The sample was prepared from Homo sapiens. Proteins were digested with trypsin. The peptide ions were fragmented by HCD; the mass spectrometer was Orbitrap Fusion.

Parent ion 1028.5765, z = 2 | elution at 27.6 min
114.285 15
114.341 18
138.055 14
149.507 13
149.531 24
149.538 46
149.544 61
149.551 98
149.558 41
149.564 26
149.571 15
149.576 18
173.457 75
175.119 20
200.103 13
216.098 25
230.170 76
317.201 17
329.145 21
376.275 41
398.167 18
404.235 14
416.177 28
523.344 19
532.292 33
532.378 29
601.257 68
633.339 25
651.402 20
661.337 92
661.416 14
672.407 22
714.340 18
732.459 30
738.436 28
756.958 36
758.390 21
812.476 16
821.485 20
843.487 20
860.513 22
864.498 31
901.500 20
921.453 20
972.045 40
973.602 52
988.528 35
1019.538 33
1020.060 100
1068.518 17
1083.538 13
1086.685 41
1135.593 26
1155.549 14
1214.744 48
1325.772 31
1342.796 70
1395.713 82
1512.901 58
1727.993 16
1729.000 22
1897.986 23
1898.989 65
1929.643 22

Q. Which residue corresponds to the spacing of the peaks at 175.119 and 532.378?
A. The gap amounts to 357.259; the matching residue is lysine (K) with a TMT 6/10/11-plex tag at residue mass 357.258.

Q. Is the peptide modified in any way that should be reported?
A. Yes. Mods: acetylation on the N-terminus and a TMT 6/10/11-plex tag on K15.

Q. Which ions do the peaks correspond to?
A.
m/z 175.12: y(1) +R
m/z 532.38: y(2) +K(+229.16)
m/z 661.42: y(3) +E
m/z 732.46: y(4) +A
m/z 860.51: y(5) +Q
m/z 973.60: y(6) +L
m/z 1086.69: y(7) +L
m/z 1214.74: y(8) +Q
m/z 1342.80: y(9) +Q
m/z 1512.90: y(11) +GI
m/z 756.96: y(11)^2
m/z 1727.99: y(13) +SQ
m/z 864.50: y(13)^2
m/z 972.05: y(15)^2 +SQ
m/z 329.15: b(3) +(+42.01)-ASQ
m/z 416.18: b(4) +S
m/z 601.26: b(6) +QG
m/z 714.34: b(7) +I
m/z 1083.54: b(10) +QQL
m/z 1395.71: b(13) +LQA
m/z 843.49: y(5)-NH3
m/z 1325.77: y(9)-NH3
m/z 812.48: y(12)-NH3^2
m/z 398.17: b(4)-H2O
m/z 1020.06: precursor-NH3^2
m/z 200.10: int QA
m/z 216.10: int SQ
m/z 230.17: tag ion
m/z 1729.00: y(13) 13C

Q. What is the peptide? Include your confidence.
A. {"(+42.01)-ASQSQGIQQLLQAEK(+229.16)R": "99%"}

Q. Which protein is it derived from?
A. V-type proton ATPase subunit G 1 (ATP6V1G1, O75348), residues 2 to 17 (not unique: other genes encoding it, 1).

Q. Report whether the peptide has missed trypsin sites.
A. No cut occurred after K15, so the count is 1.

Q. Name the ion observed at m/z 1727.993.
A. That peak, m/z 1727.993, is y(13): the last 13 residues (SQGIQQLLQAEKR), charge 1+.

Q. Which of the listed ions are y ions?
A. y1, y2, y3, y4, y5, y6, y7, y8, y9, y11, y13 and y15.